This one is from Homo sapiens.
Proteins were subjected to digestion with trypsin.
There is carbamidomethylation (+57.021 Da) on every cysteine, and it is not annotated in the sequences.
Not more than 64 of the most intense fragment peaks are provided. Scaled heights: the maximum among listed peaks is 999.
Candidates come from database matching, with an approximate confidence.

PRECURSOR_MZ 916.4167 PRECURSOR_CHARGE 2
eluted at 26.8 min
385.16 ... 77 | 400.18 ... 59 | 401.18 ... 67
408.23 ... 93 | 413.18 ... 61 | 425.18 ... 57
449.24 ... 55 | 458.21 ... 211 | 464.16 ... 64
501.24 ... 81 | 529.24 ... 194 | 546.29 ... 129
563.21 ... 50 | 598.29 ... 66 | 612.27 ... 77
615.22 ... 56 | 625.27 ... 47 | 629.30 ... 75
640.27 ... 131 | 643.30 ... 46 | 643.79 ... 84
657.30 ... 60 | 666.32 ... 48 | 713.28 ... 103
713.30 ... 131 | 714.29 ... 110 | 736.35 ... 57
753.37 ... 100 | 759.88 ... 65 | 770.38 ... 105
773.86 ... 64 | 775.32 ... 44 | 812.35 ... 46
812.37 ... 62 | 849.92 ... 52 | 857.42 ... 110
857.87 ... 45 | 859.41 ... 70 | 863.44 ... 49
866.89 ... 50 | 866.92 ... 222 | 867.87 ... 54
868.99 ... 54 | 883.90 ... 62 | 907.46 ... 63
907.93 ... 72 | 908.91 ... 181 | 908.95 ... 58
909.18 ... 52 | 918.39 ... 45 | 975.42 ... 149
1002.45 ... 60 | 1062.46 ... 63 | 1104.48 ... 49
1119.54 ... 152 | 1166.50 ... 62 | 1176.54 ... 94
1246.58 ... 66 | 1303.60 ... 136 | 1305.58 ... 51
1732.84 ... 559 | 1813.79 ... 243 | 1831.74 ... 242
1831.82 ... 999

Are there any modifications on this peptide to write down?
Yes. To report: phosphorylation on S13.

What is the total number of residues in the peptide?
Residues: 18.

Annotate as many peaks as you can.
{"401.18": "b4+", "449.24": "y4+", "458.21": "b5+", "501.24": "a6+", "529.24": "b6+", "546.29": "y5+", "629.30": "a8+", "640.27": "b8-NH3+", "643.30": "y12-H2O++", "643.79": "y12-NH3++", "657.30": "b8+", "713.28": "y6+", "753.37": "b9-NH3+", "759.88": "y16-H3PO4++", "770.38": "b9+", "812.35": "y7+", "857.42": "b10+", "975.42": "y8+", "1002.45": "b11-H2O+", "1062.46": "y9+", "1119.54": "b12+", "1246.58": "y11+", "1303.60": "y12+", "1831.82": "precursor+"}

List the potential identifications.
1) SQANGAGALSYVS[Phospho]PNTSK: 95%

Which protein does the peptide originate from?
Poly(A)-specific ribonuclease PARN (PARN, O95453), residues 151 to 168.